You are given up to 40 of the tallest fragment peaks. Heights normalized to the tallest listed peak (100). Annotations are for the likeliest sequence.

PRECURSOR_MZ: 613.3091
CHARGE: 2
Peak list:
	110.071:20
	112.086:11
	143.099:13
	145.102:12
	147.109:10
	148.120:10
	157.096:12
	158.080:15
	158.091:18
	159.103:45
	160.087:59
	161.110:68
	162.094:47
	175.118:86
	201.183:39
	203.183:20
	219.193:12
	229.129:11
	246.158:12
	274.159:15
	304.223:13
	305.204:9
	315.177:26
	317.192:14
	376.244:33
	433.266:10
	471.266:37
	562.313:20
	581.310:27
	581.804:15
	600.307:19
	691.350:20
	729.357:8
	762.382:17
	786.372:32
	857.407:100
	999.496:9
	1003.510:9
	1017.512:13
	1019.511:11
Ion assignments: 175.118 -> y1, 246.158 -> y2, 317.192 -> y3, 376.244 -> b1, 433.266 -> b2, 562.313 -> b3, 691.350 -> b4, 762.382 -> b5, 158.091 -> y1-17, 229.129 -> y2-17, 471.266 -> y5-64, 600.307 -> y6-64, 786.372 -> y8-64, 581.310 -> precursor-64^2, 112.086 -> imm. R-17
Peptide: (+304.21)-AGEEAM(+15.99)AAR [secure, 99%]
Mods: an iTRAQ 8-plex tag on the N-terminus and oxidation on M6
Chemical formula: C42[13C]7H84N15[15N]O18S
Calculated mass: 1224.6075 Da
Mass error: -3.2 ppm
Matched intensity: 38%
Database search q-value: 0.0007
Measured neutral mass: 1224.604 Da

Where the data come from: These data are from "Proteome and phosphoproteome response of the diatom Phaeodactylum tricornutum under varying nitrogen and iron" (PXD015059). Taxonomy: Phaeodactylum tricornutum. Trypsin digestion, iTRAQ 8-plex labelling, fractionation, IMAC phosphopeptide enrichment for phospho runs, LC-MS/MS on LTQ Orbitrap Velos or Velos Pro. Conditions of this sample: material: cells. Cleavage enzyme: trypsin. Instrument: LTQ Orbitrap Velos.